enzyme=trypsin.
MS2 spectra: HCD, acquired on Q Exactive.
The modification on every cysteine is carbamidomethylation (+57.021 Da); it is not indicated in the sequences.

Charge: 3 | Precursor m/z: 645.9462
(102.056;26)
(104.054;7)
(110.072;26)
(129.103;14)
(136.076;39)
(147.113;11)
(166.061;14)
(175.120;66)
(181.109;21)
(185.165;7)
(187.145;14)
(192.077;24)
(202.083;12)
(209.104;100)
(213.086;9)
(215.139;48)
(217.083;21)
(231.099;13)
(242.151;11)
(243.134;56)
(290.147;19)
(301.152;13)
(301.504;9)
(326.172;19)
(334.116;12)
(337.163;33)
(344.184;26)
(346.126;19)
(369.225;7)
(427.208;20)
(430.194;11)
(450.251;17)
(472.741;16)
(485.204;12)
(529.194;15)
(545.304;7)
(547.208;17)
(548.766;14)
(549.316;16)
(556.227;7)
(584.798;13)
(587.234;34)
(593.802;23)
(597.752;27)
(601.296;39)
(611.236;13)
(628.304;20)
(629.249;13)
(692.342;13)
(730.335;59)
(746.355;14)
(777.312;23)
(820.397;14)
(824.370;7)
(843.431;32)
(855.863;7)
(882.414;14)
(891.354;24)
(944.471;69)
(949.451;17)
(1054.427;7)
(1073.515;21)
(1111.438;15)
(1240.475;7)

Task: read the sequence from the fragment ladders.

The precursor ion at m/z 645.9462 carries charge 3+, so its neutral mass is 1934.817 Da.

y series, read from the C-terminus, starting from water plus a proton (19.018):
y1 175.120: +156.102 = R
y2 290.147: +115.027 = D
y3 427.208: +137.061 = H
y4 587.234: +160.026 = C(+57.02)
y5 777.312: +190.078 = W(+3.99)
y6 891.354: +114.042 = N
y7 1054.427: +163.073 = Y
y8 1111.438: +57.011 = G
y9 1240.475: +129.037 = E
Taking the last y ion from MH+ leaves 695.35 = a gap, not read here

We read the b series from the N-terminus, starting from a proton (1.007):
b2 209.104: +208.097 = a gap that could be A + H
b3 337.163: +128.059 = Q
b4 450.251: +113.088 = L/I
b5 549.316: +99.065 = V
b? 882.414: +333.098 = a gap that could be M(+15.99) + W

b 549.316 plus y 1240.475 differs from the neutral mass plus two protons by 147.04 = M(+15.99)

Reading, N- to C-terminus: <gap 208.097>QLVM(+15.99)EGYNW(+3.99)CHDR (unresolved stretches are given as masses). L = Leu or Ile.

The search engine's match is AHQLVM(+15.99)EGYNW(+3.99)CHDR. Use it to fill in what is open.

AH weighs 208.096, for the gap of 208.097.
The peptide's calculated mass is 1934.815 Da.

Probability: 0.90
Ion assignments: imm(E) (102.06); imm(M) (104.05); imm(H) (110.07); imm(Y) (136.08); y1+ (175.12); a2+ (181.11); b2+ (209.10); y2+ (290.15); b3+ (337.16); y3+ (427.21); b4+ (450.25); b5+ (549.32); y8++ (556.23); y4+ (587.23); y5+ (777.31); y13-NH3++ (855.86); b8+ (882.41); y6+ (891.35); y7+ (1054.43); y8+ (1111.44); y9+ (1240.48)